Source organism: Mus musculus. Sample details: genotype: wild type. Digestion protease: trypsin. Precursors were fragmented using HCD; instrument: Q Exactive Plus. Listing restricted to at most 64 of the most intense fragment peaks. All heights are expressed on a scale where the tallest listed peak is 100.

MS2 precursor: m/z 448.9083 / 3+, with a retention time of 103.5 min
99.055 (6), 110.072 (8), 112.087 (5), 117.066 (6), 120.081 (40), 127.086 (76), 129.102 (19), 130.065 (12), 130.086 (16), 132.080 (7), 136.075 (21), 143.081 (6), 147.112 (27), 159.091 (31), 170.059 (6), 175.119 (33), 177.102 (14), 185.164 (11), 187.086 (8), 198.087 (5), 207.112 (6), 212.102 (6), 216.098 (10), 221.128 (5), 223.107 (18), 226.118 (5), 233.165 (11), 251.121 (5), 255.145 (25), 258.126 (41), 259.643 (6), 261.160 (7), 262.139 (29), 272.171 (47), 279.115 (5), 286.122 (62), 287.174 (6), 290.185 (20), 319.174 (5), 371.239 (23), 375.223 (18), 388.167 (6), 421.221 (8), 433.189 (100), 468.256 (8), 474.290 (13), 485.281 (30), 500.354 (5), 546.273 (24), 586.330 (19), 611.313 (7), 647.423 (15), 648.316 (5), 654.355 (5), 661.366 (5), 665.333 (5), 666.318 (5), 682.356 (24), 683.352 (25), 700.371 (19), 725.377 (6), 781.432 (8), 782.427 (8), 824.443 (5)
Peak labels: 433.189 = b3, 127.086 = a1, 286.122 = b2, 272.171 = y2, 258.126 = a2, 120.081 = imm F, 175.119 = y1, 485.281 = y4, 255.145 = y2-NH3, 683.352 = y6-NH3, 682.356 = y6-H2O, 546.273 = b4, 371.239 = y3, 586.330 = y5, 700.371 = y6, 233.165 = int. FI-CO, 216.098 = int. NT, 468.256 = y4-NH3, 781.432 = y7-H2O, 261.160 = int. FI, 112.087 = imm R-NH3, 198.087 = int. NT-H2O, 251.121 = int. MF-CO, 279.115 = int. MF
Suggested sequence: (+57.02)-PMFIVNTNVPR
Confidence: 75%
Observed mass: 1343.703 Da